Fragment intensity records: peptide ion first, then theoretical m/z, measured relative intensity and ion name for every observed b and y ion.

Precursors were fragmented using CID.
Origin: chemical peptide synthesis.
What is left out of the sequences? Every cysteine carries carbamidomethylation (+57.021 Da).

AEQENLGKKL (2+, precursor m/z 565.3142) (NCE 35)
[998.527,6.3] [b9]
[929.541,26.6] [y8]
[870.432,26.6] [b8]
[801.483,31.6] [y7]
[742.337,10.1] [b7]
[685.315,38.0] [b6]
[672.440,35.4] [y6]
[572.231,5.1] [b5]
[558.397,15.2] [y5]
[529.796,20.3] [y9 2+]
[499.767,26.6] [b9 2+]
[465.274,100.0] [y8 2+]
[458.188,13.9] [b4]
[445.313,35.4] [y4]
[401.245,3.8] [y7 2+]
[388.292,11.4] [y3]
[329.146,11.4] [b3]
[260.197,38.0] [y2]
[201.087,19.0] [b2]

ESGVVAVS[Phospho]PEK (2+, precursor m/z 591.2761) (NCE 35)
[1052.502,1.0] [y10]
[1035.439,4.0] [b10]
[965.470,6.0] [y9]
[908.449,2.0] [y8]
[809.344,82.0] [b8]
[710.312,100.0] [y6]
[642.346,15.0] [b7]
[639.275,28.0] [y5]
[543.277,3.0] [b6]
[540.207,72.0] [y4]
[526.755,14.0] [y10 2+]
[483.239,4.0] [y9 2+]
[472.240,13.0] [b5]
[454.728,47.0] [y8 2+]
[405.194,2.0] [y7 2+]
[373.208,24.0] [y3]
[355.660,39.0] [y6 2+]
[276.155,1.0] [y2]
[274.103,2.0] [b3]
[217.082,2.0] [b2]

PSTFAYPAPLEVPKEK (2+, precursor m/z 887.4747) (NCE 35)
[1488.810,1.0] [y13]
[1341.741,6.0] [y12]
[1273.646,14.0] [b12]
[1270.704,24.0] [y11]
[1174.578,4.0] [b11]
[1107.641,100.0] [y10]
[1045.535,2.0] [b10]
[1010.588,4.0] [y9]
[939.551,13.0] [y8]
[838.948,3.0] [y15 2+]
[835.398,6.0] [b8]
[814.422,1.0] [b15 2+]
[795.432,5.0] [y14 2+]
[764.361,2.0] [b7]
[744.909,2.0] [y13 2+]
[729.414,3.0] [y6]
[667.309,20.0] [b6]
[635.856,2.0] [y11 2+]
[600.372,6.0] [y5]
[504.245,6.0] [b5]
[501.303,15.0] [y4]
[433.208,1.0] [b4]

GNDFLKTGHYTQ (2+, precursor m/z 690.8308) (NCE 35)
[1234.585,12.0] [b11]
[1209.590,4.0] [y10]
[1133.537,46.0] [b10]
[1094.563,9.0] [y9]
[970.474,46.0] [b9]
[947.495,44.0] [y8]
[834.410,88.0] [y7]
[833.415,10.0] [b8]
[776.394,17.0] [b7]
[706.315,37.0] [y6]
[675.346,6.0] [b6]
[662.320,6.0] [y11 2+]
[617.796,100.0] [b11 2+]
[605.268,49.0] [y5]
[567.272,43.0] [b10 2+]
[548.246,28.0] [y4]
[547.251,56.0] [b5]
[485.741,18.0] [b9 2+]
[474.251,6.0] [y8 2+]
[434.167,14.0] [b4]
[417.709,3.0] [y7 2+]
[417.211,18.0] [b8 2+]
[411.187,12.0] [y3]
[388.701,5.0] [b7 2+]
[287.099,20.0] [b3]
[248.124,17.0] [y2]

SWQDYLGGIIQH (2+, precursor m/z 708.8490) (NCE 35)
[1261.621,6.2] [b11]
[1143.579,19.8] [y10]
[1133.563,9.4] [b10]
[1020.479,40.6] [b9]
[1015.521,30.2] [y9]
[907.394,6.2] [b8]
[900.494,13.5] [y8]
[850.373,29.2] [b7]
[793.352,37.5] [b6]
[737.430,42.7] [y7]
[680.267,26.0] [b5]
[665.333,22.9] [y11 2+]
[624.346,100.0] [y6]
[572.293,22.9] [y10 2+]
[567.325,40.6] [y5]
[517.204,7.3] [b4]
[510.303,10.4] [y4]
[402.177,3.1] [b3]
[397.219,33.3] [y3]
[312.677,2.1] [y6 2+]
[284.135,4.2] [y2]
[274.119,11.5] [b2]

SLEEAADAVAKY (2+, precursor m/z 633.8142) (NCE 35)
[1085.547,77.0] [b11]
[1066.505,21.0] [y10]
[957.452,100.0] [b10]
[937.463,17.0] [y9]
[886.415,60.0] [b9]
[808.420,13.0] [y8]
[787.347,15.0] [b8]
[737.383,20.0] [y7]
[716.310,10.0] [b7]
[666.346,14.0] [y6]
[601.283,31.0] [b6]
[590.298,7.0] [y11 2+]
[551.319,9.0] [y5]
[543.277,91.0] [b11 2+]
[533.756,9.0] [y10 2+]
[530.246,12.0] [b5]
[480.282,10.0] [y4]
[469.235,3.0] [y9 2+]
[459.209,9.0] [b4]
[404.714,2.0] [y8 2+]
[381.213,26.0] [y3]
[330.166,7.0] [b3]
[310.176,23.0] [y2]
[201.123,5.0] [b2]
[182.081,7.0] [y1]

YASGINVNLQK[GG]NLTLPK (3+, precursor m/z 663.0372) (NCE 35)
[927.562,3.0] [y7]
[912.521,16.0] [y16 2+]
[877.002,100.0] [y15 2+]
[872.473,2.0] [b15 2+]
[833.486,23.0] [y14 2+]
[819.400,1.0] [b8]
[815.931,2.0] [b14 2+]
[804.975,6.0] [y13 2+]
[748.433,36.0] [y12 2+]
[705.357,2.0] [b7]
[691.412,8.0] [y11 2+]
[685.424,6.0] [y6]
[651.844,20.0] [b11 2+]
[641.878,16.0] [y10 2+]
[606.288,2.0] [b6]
[584.856,19.0] [y9 2+]
[571.381,2.0] [y5]
[528.314,3.0] [y8 2+]
[492.245,5.0] [b5]
[464.285,7.0] [y7 2+]
[458.297,5.0] [y4]
[357.250,4.0] [y3]
[322.140,3.0] [b3]
[244.166,12.0] [y2]
[235.108,14.0] [b2]

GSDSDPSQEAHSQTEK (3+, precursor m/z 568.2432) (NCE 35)
[779.834,86.0] [y14 2+]
[778.808,20.0] [b15 2+]
[729.353,2.0] [y6]
[722.321,44.0] [y13 2+]
[714.287,2.0] [b14 2+]
[678.805,31.0] [y12 2+]
[621.291,100.0] [y11 2+]
[592.294,1.0] [y5]
[559.199,3.0] [b6]
[556.218,78.0] [b11 2+]
[465.220,1.0] [y8 2+]
[462.147,13.0] [b5]
[400.698,1.0] [y7 2+]
[347.120,4.0] [b4]
[260.088,2.0] [b3]

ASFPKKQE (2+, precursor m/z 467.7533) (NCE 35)
[787.446,6.1] [b7]
[776.430,9.8] [y6]
[659.388,24.4] [b6]
[629.362,100.0] [y5]
[532.309,4.9] [y4]
[432.235,29.3] [y7 2+]
[404.214,9.8] [y3]
[403.198,24.4] [b4]
[394.227,20.7] [b7 2+]
[388.719,63.4] [y6 2+]
[330.197,2.4] [b6 2+]
[315.184,19.5] [y5 2+]
[306.145,3.7] [b3]
[276.119,4.9] [y2]
[159.076,3.7] [b2]
[148.060,4.9] [y1]

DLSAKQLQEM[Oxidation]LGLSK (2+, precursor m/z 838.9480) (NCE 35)
[1443.751,15.8] [b13]
[1330.667,5.3] [b12]
[1290.709,10.5] [y11]
[1273.646,10.5] [b11]
[1162.614,63.1] [y10]
[1160.562,5.3] [b10]
[1034.555,52.6] [y9]
[1013.526,15.8] [b9]
[921.471,36.8] [y8]
[884.484,10.5] [b8]
[793.412,26.3] [y7]
[781.435,100.0] [y14 2+]
[756.425,21.1] [b7]
[724.893,57.9] [y13 2+]
[681.376,26.3] [y12 2+]
[665.837,10.5] [b12 2+]
[664.370,21.1] [y6]
[645.858,26.3] [y11 2+]
[643.341,26.3] [b6]
[517.334,15.8] [y5]
[515.282,5.3] [b5]
[404.250,15.8] [y4]
[387.187,5.3] [b4]

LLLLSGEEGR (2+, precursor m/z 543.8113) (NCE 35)
[973.531,2.0] [y9]
[912.504,1.0] [b9]
[860.447,58.0] [y8]
[855.482,3.0] [b8]
[747.363,52.0] [y7]
[726.440,3.0] [b7]
[634.279,100.0] [y6]
[597.397,2.0] [b6]
[490.226,5.0] [y4]
[487.269,20.0] [y9 2+]
[453.344,28.0] [b4]
[430.727,31.0] [y8 2+]
[361.183,11.0] [y3]
[340.259,46.0] [b3]
[232.140,8.0] [y2]
[227.175,34.0] [b2]
[175.119,1.0] [y1]